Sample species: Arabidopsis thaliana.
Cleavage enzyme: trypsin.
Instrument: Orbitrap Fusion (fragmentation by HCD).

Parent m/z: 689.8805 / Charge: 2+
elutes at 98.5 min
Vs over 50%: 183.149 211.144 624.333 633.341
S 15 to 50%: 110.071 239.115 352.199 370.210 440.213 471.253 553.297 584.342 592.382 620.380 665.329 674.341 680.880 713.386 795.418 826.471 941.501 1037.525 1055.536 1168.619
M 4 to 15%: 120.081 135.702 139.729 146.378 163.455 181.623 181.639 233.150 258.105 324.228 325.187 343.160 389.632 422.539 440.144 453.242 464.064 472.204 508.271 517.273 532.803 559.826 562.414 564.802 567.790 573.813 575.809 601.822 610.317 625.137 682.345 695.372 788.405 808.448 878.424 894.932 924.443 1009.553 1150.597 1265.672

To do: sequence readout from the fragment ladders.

The precursor sits at m/z 689.8805 with charge 2+, so the neutral mass is 1377.746 Da.

y series, C-terminal residue first, counted from water plus a proton (19.018):
y2 233.150: +214.132 = a gap that could be L/I + T
y3 370.210: +137.060 = H
y4 471.253: +101.043 = T
y5 584.342: +113.089 = L/I
y6 713.386: +129.044 = E
y7 826.471: +113.085 = L/I
y8 941.501: +115.030 = D
y9 1055.536: +114.035 = N
y10 1168.619: +113.083 = L/I
y11 1265.672: +97.053 = P
Intact peptide (MH+) less the final y ion: 113.08 = L/I

b series | from N-terminus | start H+ (1.007):
b2 211.144: +210.137 = a gap that could be L/I + P
b3 324.228: +113.084 = L/I
b5 553.297: +229.069 = a gap that could be D + N
b7 795.418: +242.121 = a gap that could be E + L/I, or K + N, or N + Q
b9 1009.553: +214.135 = a gap that could be L/I + T
From the end of the b ladder to the whole peptide (MH+, less water): 351.19 = a gap that this step does not resolve

These steps get as far as LPLNDLELTH[214.132 Da], leaving the gaps open. Leu and Ile weigh the same, so both are written L.

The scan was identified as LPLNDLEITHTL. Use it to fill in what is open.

214.132 Da is TL, whose residues add up to 214.132.
Calculated mass 1377.750 Da; observed 1377.746 Da.

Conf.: confident, 99%
Fragment assignments:
mz,ion
110.071,Imm-H
183.149,a2
211.144,b2
233.150,y2
239.115,int TH
324.228,b3
325.187,int PLN
343.160,int LND
352.199,y3-18
370.210,y3
440.213,int PLND
453.242,y4-18
471.253,y4
472.204,int NDLE
553.297,b5
564.802,b10-18^2
573.813,b10^2
575.809,y10-18^2
584.342,y5
624.333,b11^2
633.341,y11^2
680.880,p-18^2
682.345,int PLNDLE
695.372,y6-18
713.386,y6
795.418,b7
808.448,y7-18
826.471,y7
941.501,y8
1009.553,b9
1037.525,y9-18
1055.536,y9
1150.597,y10-18
1168.619,y10
1265.672,y11